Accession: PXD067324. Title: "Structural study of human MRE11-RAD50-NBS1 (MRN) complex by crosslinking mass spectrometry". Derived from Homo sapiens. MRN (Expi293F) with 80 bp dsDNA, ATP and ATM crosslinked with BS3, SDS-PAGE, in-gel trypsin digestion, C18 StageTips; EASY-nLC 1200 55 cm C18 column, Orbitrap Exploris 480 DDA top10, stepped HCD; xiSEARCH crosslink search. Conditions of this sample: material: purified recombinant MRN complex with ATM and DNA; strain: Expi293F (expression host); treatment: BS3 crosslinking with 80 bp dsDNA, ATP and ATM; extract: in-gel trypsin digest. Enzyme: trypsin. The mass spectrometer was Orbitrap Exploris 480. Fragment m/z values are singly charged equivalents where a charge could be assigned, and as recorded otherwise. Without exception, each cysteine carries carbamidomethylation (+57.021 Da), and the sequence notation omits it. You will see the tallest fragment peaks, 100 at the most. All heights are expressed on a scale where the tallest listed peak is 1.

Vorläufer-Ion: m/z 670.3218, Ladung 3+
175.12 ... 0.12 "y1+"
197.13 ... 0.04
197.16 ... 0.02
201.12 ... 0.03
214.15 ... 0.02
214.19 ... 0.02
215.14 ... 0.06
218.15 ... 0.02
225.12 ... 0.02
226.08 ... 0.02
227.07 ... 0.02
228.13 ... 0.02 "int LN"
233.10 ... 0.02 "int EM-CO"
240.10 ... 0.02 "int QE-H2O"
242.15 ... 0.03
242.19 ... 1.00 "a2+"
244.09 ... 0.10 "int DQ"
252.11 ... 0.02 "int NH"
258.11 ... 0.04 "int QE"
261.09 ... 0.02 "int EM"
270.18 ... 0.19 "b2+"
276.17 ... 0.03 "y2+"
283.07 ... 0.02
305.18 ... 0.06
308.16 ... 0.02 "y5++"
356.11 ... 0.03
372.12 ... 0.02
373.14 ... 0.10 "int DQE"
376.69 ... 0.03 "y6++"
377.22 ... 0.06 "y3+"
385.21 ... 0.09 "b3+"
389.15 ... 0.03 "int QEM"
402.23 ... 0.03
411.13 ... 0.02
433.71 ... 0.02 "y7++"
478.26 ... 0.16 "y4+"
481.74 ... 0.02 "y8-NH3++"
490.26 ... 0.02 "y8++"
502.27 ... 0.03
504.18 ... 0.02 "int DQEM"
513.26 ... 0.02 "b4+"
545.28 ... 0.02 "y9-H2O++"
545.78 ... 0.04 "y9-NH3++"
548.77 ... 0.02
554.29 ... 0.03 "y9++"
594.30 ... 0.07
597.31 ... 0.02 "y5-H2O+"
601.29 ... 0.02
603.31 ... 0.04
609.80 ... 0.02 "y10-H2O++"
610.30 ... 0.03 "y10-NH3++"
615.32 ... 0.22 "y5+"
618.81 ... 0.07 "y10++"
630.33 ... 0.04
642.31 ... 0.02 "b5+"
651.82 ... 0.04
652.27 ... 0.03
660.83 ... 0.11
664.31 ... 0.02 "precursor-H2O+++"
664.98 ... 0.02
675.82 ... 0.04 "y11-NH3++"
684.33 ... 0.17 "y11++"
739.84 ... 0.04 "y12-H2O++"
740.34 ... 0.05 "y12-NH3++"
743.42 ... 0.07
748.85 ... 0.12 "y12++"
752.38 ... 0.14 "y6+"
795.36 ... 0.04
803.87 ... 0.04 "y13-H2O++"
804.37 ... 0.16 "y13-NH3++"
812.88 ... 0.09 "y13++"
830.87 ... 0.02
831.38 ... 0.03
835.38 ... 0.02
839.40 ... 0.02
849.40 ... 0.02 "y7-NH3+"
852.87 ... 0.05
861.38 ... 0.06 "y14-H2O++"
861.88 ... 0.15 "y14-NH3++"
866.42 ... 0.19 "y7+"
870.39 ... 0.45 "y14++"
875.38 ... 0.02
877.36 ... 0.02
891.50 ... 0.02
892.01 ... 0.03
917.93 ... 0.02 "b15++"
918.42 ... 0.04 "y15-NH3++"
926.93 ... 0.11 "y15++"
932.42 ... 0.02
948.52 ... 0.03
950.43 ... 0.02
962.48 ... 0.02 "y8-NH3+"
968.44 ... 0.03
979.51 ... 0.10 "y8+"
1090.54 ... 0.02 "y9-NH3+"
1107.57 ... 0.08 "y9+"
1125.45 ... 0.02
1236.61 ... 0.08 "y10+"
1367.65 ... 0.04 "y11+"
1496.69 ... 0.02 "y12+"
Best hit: K[+27.9949]LDQEMEQLNHHTTTR
Estimated confidence: 0.85
Runners-up: [+27.9949]-KLDQEMEQLNHHTTTR, 0.05
PTMs: formylation on K1
Molecular formula: C82H133N27O30S
Bonds covered: 15 of 15
Protein: DNA repair protein RAD50 (RAD50, Q92878)
Location: 520-535
Organism: Homo sapiens
Measured neutral mass: 2007.944 Da
Stretches of unproven order: none